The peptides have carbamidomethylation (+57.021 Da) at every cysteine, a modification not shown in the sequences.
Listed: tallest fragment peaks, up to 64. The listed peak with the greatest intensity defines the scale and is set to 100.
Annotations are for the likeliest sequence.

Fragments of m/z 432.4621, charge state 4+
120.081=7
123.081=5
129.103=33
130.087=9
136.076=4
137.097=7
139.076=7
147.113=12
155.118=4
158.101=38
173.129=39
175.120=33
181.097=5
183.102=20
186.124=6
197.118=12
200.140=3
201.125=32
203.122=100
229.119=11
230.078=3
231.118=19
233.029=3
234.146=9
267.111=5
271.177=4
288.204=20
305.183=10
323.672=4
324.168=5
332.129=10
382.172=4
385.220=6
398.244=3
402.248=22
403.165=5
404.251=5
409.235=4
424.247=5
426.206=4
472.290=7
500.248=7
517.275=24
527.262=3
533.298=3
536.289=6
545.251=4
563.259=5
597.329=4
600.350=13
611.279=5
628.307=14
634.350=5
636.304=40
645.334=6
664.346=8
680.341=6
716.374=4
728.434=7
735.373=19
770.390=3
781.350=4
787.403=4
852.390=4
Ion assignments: y1 at 175.120 | y2 at 288.204 | y3 at 402.248 | y4 at 517.275 | y5 at 645.334 | y6 at 716.374 | y7 at 787.403 | y9++ at 527.262 | b2 at 231.118 | y2-NH3 at 271.177 | y3-NH3 at 385.220 | y4-NH3 at 500.248 | y5-NH3 at 628.307 | y7-NH3 at 770.390 | a2 at 203.122
Likeliest peptide: MVEEGKHEAAQDNLR (99%)
Formula: C70H115N23O26S | Mass error: +5.1 ppm | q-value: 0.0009 | Observed mass: 1725.819 Da

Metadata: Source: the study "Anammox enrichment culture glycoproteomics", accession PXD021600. The study's record names Candidatus Kuenenia stuttgartensis and Candidatus Brocadia sapporoensis. Sample conditions: material: enrichment culture biomass. Peptides were produced with trypsin as the protease. Recorded with HCD fragmentation (instrument: Q Exactive).